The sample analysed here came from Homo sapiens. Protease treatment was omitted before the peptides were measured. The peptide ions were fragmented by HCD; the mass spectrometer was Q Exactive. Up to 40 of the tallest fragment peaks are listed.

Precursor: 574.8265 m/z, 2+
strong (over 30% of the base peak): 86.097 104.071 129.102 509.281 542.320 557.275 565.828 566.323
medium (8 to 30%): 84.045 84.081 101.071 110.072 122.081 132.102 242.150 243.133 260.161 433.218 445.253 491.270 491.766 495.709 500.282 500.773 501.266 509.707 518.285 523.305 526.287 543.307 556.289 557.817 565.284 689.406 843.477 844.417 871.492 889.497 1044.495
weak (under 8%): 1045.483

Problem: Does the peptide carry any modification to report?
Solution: No modification to report.

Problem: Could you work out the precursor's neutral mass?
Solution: Evaluating 2 × (m/z − 1.00728) gives 1147.638 Da.

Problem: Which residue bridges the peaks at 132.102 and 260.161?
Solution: Gap 128.059: glutamine (Q), residue mass 128.059.

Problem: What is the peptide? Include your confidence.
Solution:
1) REFKKAEQL [99%]

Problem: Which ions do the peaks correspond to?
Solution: 84.045 = imm(E-H2O), 84.081 = imm(K-NH3), 86.097 = imm(L/I), 101.071 = imm(Q), 132.102 = y1, 242.150 = y2-H2O, 243.133 = y2-NH3, 260.161 = y2, 433.218 = b3, 445.253 = b7(2+), 500.773 = b8-NH3(2+), 509.281 = b8(2+), 543.307 = b4-H2O, 565.828 = p-H2O(2+), 566.323 = p-NH3(2+), 689.406 = b5, 871.492 = b7-H2O, 889.497 = b7